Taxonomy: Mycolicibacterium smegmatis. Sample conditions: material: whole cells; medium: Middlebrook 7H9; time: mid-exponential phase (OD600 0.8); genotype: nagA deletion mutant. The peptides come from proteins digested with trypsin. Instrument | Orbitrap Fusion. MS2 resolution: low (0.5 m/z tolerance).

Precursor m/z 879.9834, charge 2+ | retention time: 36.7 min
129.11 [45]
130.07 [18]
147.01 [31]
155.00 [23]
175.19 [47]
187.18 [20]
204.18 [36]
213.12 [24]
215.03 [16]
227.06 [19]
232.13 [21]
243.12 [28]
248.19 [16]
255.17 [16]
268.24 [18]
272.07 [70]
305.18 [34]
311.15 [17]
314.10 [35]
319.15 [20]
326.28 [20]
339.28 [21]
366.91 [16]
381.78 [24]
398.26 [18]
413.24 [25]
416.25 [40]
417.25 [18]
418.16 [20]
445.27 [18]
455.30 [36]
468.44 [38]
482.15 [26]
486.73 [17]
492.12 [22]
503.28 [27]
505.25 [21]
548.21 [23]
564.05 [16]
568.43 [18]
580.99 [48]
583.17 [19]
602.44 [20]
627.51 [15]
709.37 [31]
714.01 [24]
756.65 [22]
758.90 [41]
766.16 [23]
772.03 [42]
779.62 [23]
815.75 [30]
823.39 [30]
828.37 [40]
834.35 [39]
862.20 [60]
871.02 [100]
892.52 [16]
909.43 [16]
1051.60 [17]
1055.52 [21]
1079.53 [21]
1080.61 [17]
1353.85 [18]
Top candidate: LEAAVDRDKLETLGTK 0.99
Modifications: none
Theoretical neutral mass: 1757.9523 Da
Error: -0.0 ppm
Source protein: Hemerythrin HHE cation binding region (MSMEI_6051, I7GAB3)
Precursor neutral mass: 1757.952 Da
Peaks accounted for: 147.01 (y1); 248.19 (y2); 305.18 (y3); 418.16 (y4); 445.27 (y8(2+)); 580.99 (y10(2+)); 758.90 (y14(2+)); 823.39 (y15(2+)); 243.12 (b2); 314.10 (b3); 129.11 (y1-18); 215.03 (a2); 871.02 (p-18(2+))